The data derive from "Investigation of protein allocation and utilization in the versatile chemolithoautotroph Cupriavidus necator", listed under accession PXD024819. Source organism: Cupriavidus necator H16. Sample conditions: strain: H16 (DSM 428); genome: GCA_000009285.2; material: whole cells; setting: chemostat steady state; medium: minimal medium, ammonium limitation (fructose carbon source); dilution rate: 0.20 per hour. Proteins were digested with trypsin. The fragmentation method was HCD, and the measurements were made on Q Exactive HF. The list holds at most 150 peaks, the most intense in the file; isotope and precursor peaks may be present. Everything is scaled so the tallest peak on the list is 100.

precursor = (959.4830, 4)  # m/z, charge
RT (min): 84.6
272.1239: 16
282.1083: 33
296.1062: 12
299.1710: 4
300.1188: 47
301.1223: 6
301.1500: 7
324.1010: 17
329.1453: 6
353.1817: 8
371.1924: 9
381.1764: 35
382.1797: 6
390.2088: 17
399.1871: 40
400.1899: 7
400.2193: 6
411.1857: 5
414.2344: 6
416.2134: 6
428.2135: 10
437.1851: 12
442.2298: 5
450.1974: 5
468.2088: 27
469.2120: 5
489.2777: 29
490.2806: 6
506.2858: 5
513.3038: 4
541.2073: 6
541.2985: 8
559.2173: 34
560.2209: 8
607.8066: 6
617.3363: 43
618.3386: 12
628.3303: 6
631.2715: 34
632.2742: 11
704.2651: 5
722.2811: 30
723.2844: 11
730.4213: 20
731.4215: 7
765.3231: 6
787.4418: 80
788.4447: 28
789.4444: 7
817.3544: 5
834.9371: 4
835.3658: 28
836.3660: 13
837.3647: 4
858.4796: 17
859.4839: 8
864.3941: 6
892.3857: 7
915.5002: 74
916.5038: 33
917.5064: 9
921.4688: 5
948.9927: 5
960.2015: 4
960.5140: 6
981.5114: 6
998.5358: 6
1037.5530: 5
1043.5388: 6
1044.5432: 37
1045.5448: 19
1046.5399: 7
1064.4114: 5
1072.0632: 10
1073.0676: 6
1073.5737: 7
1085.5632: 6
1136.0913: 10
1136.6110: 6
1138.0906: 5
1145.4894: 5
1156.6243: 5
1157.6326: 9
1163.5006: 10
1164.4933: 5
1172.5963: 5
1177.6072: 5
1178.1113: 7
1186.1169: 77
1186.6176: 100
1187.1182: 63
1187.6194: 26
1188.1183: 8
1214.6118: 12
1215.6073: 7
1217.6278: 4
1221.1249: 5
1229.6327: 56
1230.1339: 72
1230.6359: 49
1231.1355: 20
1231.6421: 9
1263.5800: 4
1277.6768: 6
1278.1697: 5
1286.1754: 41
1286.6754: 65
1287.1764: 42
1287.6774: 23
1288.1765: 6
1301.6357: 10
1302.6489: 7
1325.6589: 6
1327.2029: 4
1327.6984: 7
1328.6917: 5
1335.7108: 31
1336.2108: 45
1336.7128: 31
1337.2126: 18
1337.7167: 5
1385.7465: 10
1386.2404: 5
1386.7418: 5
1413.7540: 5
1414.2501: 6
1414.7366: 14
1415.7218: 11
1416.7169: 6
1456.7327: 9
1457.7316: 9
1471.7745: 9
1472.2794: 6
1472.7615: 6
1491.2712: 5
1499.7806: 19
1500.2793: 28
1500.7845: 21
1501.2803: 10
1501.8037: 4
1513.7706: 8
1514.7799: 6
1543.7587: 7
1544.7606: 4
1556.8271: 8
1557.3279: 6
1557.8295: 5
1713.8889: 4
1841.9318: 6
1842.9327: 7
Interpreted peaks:
y3 +QSR 390.2088
y4 +V 489.2777
y5 +Q 617.3363
y6 +L 730.4213
y7 +G 787.4418
y8 +A 858.4796
y9 +G 915.5002
y10 +E 1044.5432
y11 +L 1157.6326
y13 +EE 1415.7218
y18++ 1037.5530
y21++ +PEA 1186.1169
y22++ +S 1229.6327
y23++ +L 1286.1754
y24++ +V 1335.7108
y26++ +GV 1413.7540
y28++ +GN[Deamidated] 1499.7806
b15-H2O 1543.7587
int N[Deamidated]GV 272.1239
int C[Carbamidomethyl]Y-CO 296.1062
int GLQ 299.1710
int C[Carbamidomethyl]Y 324.1010
int GN[Deamidated]GV 329.1453
int N[Deamidated]GVV 371.1924
int IC[Carbamidomethyl]Y 437.1851
y4 M+1 490.2806
y5 M+1 618.3386
y6 M+1 731.4215
y7 M+1 788.4447
y7 M+2 789.4444
y8 M+1 859.4839
y9 M+1 916.5038
y9 M+2 917.5064
y10 M+1 1045.5448
y10 M+2 1046.5399
y21++ M+1 1186.6176
y21++ M+2 1187.1182
y21++ M+3 1187.6194
y22++ M+1 1230.1339
y22++ M+2 1230.6359
y22++ M+3 1231.1355
y23++ M+1 1286.6754
y23++ M+2 1287.1764
y23++ M+3 1287.6774
y24++ M+1 1336.2108
y24++ M+2 1336.7128
y24++ M+3 1337.2126
y26++ M+1 1414.2501
y13 M+1 1416.7169
y28++ M+1 1500.2793
y28++ M+2 1500.7845
y28++ M+3 1501.2803
b15-H2O M+1 1544.7606
Match: EGTIC[Carbamidomethyl]YIGN[Deamidated]GVVLSPEALFREIEELEGAGLQVQSR (fairly confident)
Modified residues: carbamidomethylation on C5 and deamidation on N9 | Theoretical neutral mass: 3833.9146 Da | Error: -3.0 ppm | Share of listed intensity explained: 62% | From protein: Adenylosuccinate synthetase (purA, A0A1U9UQU0) | Position in protein: 70-104 | Species: Cupriavidus necator | Measured neutral mass: 3833.903 Da